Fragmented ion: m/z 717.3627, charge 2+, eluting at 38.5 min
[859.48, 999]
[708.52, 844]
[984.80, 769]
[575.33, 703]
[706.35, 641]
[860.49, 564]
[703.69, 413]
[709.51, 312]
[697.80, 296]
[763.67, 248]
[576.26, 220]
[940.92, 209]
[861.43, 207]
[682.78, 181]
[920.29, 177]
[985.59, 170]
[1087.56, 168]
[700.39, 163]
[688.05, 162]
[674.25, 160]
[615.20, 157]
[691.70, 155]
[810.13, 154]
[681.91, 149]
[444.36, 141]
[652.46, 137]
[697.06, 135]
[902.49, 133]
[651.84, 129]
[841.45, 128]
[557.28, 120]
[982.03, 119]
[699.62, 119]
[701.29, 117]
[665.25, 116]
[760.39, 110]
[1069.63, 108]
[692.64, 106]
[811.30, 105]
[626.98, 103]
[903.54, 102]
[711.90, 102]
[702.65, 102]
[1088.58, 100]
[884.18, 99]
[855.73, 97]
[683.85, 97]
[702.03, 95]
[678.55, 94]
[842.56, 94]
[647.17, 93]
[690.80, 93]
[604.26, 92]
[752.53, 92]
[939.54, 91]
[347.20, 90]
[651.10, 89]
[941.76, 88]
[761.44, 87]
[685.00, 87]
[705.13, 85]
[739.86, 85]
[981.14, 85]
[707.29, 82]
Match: TMADIDLVDINTI
Certainty: 0.90
Modified residues: none; Chemical formula: C61H104N14O23S; Theoretical neutral mass: 1432.7119 Da; Mass error: -0.8 ppm; Bonds covered: 5 of 12; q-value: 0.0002; From protein: Carbamoyl phosphate synthase large chain (carB, A0ABT5UR16); Location: 1056-1068; Organism: Eubacterium limosum; Residues whose order the peaks leave open: T1-I5, D9-I10, N11-I13
Matched peaks: y(3)+ 347.20, y(5)+ 575.33, y(5)+ M+1 576.26, b(6)+ 647.17, y(6)+ 674.25, parent-H2O++ 708.52, b(7)+ 760.39, b(8)-H2O+ 841.45, b(8)+ 859.48, b(8)+ M+1 860.49, y(8)+ 902.49, b(10)-H2O+ 1069.63, b(10)+ 1087.56, b(10)+ M+1 1088.58

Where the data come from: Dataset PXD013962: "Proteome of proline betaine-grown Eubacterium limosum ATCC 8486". The sample was obtained from Eubacterium limosum. Sample details: strain: ATCC 8486; material: cells; medium: defined medium with 50 mM proline betaine; treatment: growth substrate proline betaine. Protein cleavage by trypsin. Measurements were performed with Orbitrap Fusion as the instrument. The fragment scans are low resolution (about ±0.5 m/z).